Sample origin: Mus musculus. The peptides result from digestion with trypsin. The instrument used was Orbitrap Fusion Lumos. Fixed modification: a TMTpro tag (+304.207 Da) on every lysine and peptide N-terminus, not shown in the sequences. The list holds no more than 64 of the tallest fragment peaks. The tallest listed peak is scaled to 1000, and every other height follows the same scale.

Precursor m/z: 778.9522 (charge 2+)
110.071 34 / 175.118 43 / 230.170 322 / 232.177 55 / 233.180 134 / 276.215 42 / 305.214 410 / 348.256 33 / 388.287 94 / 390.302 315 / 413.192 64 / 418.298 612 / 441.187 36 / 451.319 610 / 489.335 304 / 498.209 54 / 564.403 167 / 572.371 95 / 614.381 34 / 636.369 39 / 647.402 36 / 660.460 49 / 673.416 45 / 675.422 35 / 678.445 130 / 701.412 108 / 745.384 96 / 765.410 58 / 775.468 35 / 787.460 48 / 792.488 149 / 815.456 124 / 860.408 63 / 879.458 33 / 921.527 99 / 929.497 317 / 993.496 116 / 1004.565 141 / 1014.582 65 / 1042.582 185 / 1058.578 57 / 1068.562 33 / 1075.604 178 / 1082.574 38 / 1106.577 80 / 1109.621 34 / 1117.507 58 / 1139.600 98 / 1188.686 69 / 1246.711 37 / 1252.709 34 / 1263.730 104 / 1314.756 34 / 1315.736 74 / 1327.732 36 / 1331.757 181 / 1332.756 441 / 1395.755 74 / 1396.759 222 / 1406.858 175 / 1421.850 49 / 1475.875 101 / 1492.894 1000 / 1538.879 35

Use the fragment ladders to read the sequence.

The precursor ion (m/z 778.9522, charge 2+) has a neutral mass of 1555.890 Da.

y series, reading in from the C-terminus, initial value water plus a proton (19.018):
y1 451.319: +432.301 = K(+304.21)
y2 564.403: +113.084 = L/I
y3 678.445: +114.042 = N
y4 792.488: +114.043 = N
y5 921.527: +129.039 = E
y6 1068.562: +147.035 = M(+15.99)
y7 1139.600: +71.038 = A
Delta mass, final y ion to intact peptide (MH+): 417.30 = L/I with the terminal +304.21

The b series goes from the N-terminus, and its starting value is a proton (1.007):
b1 418.298: +417.291 = L/I with the terminal +304.21
b2 489.335: +71.037 = A
b3 636.369: +147.034 = M(+15.99)
b4 765.410: +129.041 = E
b5 879.458: +114.048 = N
b6 993.496: +114.038 = N
b7 1106.577: +113.081 = L/I
What is left from the last b ion to MH+ less water: 432.31 = K(+304.21)

The peptide LAM(ox)ENNIK is the match, with a theoretical mass of 1555.889 Da. The steps do not tell L from I, so the letters chosen there are not shown by the ladders.

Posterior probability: 0.99
Marked peaks: 305.214 = cleaved tag | 390.302 = a1 | 418.298 = b1 | 451.319 = y1 | 489.335 = b2 | 564.403 = y2 | 572.371 = b3-CH4SO | 636.369 = b3 | 678.445 = y3 | 701.412 = b4-CH4SO | 765.410 = b4 | 775.468 = y4-NH3 | 792.488 = y4 | 815.456 = b5-CH4SO | 879.458 = b5 | 921.527 = y5 | 929.497 = b6-CH4SO | 993.496 = b6 | 1004.565 = y6-CH4SO | 1042.582 = b7-CH4SO | 1068.562 = y6 | 1075.604 = y7-CH4SO | 1106.577 = b7 | 1139.600 = y7